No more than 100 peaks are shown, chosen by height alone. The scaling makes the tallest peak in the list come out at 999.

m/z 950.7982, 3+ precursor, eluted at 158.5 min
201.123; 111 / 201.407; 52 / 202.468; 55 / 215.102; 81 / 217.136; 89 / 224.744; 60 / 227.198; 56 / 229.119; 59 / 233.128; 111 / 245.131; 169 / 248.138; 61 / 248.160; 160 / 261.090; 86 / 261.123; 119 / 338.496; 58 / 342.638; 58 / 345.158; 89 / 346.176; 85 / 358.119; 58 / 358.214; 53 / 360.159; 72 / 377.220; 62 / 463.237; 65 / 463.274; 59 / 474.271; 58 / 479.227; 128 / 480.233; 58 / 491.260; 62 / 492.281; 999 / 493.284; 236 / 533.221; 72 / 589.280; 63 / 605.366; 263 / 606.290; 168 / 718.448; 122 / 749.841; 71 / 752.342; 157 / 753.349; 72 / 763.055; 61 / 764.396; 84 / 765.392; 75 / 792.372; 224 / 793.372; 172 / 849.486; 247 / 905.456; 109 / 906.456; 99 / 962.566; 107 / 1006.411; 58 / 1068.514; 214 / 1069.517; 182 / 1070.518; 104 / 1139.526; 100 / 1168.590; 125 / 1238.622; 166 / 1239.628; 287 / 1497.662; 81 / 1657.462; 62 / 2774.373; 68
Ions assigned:
248.160	y2 +TK
492.281	y4 +PF
605.366	y5 +L
718.448	y6 +L
849.486	y7 +M
962.566	y8 +I
589.280	b5
752.342	b6 +Y
1497.662	b13
377.220	y3-H2O
474.271	y4-H2O
346.176	internal PFT
358.214	internal IML
360.159	internal LMD
493.284	y4 iso1
753.349	b6 iso1
Top candidate: VMINMYSEGLMDLMEMIMLLPFTK (probable)
Mods: none; Formula: C127H208N26O35S6; Theoretical neutral mass: 2849.3620 Da; Precursor error: +3.8 ppm; Intensity explained: 40%; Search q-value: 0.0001; Order not shown by the fragments: V1-M5, S7-L13, M14-M16, P21-F22, T23-K24

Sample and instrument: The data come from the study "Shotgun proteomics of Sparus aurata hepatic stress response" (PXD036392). Biological source: Sparus aurata. Sample details: material: liver; trial: overcrowding; time: 54 days. Proteolytic enzyme: trypsin. MS/MS acquired on Q Exactive.